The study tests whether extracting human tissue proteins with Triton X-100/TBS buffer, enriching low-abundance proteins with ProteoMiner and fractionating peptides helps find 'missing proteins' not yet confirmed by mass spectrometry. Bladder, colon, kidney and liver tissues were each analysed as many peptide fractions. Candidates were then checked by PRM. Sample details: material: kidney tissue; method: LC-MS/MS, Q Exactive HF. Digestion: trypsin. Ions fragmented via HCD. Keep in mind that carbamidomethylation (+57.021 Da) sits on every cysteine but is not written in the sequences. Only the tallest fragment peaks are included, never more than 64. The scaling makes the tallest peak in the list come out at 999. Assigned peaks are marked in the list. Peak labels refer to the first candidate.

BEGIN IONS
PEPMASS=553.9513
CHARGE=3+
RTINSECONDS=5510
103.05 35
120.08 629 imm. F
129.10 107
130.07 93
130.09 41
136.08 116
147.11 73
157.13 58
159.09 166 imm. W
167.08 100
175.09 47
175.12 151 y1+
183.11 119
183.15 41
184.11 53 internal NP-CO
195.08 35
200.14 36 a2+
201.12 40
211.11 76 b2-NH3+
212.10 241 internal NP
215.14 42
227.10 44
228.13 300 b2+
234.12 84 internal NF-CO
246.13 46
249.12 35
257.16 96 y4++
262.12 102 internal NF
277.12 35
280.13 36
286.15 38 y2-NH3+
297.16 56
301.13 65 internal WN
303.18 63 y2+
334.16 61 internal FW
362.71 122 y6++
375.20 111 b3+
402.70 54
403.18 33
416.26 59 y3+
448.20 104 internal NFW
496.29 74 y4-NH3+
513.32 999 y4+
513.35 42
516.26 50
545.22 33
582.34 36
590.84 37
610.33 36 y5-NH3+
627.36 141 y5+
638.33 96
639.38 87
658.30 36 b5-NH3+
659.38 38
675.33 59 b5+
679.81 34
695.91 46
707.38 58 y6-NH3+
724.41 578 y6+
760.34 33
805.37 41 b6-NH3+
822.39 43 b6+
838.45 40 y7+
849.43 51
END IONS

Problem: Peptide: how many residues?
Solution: The peptide has 13 residues.

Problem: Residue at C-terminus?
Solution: Arginine, R.

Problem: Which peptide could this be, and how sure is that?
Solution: {"LNFWNFNPNPLQR": 0.99}

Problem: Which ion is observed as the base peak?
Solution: The peak at m/z 513.32 is the ion y4+, which here means the last 4 residues (PLQR), charge 1+.